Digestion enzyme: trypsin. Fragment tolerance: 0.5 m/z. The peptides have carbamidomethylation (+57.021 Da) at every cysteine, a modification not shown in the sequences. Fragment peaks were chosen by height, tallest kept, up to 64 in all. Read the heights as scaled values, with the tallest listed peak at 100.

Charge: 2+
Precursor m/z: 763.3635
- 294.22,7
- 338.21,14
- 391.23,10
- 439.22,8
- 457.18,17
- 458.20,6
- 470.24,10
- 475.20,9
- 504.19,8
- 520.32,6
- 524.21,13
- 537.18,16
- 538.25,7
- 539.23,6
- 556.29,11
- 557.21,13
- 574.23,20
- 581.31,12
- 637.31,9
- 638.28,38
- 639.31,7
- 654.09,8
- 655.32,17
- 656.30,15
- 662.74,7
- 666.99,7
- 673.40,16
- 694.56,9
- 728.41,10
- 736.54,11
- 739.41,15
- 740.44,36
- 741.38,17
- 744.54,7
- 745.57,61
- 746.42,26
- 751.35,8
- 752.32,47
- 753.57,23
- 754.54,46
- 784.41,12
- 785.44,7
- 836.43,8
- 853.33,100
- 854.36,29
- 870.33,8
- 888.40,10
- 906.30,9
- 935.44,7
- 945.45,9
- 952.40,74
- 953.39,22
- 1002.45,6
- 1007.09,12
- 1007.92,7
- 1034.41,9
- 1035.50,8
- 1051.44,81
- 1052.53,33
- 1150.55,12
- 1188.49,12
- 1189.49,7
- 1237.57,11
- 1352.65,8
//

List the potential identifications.
NSSSVVVTNGGGEYR (prob. 99%)

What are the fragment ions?
y8 853.33; y10 1051.44; y9 952.40; y7 752.32; prec-H2O^2 754.54; y6 638.28; y10 M+1 1052.53; y8 M+1 854.36; y9 M+1 953.39; b6 574.23; b5-H2O 457.18; b7-H2O 655.32; b7 673.40; y2 338.21; b6-NH3 557.21; y4 524.21; y11 1150.55; b13 1188.49; y5 581.31; b6-H2O 556.29; y12 1237.57; b9 888.40; b10 945.45; y10-NH3 1034.41; b5 475.20; b9-H2O 870.33; y8-NH3 836.43; b13 M+1 1189.49; y6 M+1 639.31; y13^2 662.74; y9-NH3 935.44; b11 1002.45

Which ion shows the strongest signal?
That's y8 at m/z 853.33, in other words the last 8 residues (TNGGGEYR), charge 1+.

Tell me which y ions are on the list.
y2, y4, y5, y6, y7, y8, y9, y10, y11, y12 and y13.

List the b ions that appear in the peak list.
b5, b6, b7, b9, b10, b11 and b13.

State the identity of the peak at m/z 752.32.
m/z 752.32, ion y7, the last 7 residues (NGGGEYR), charge 1+.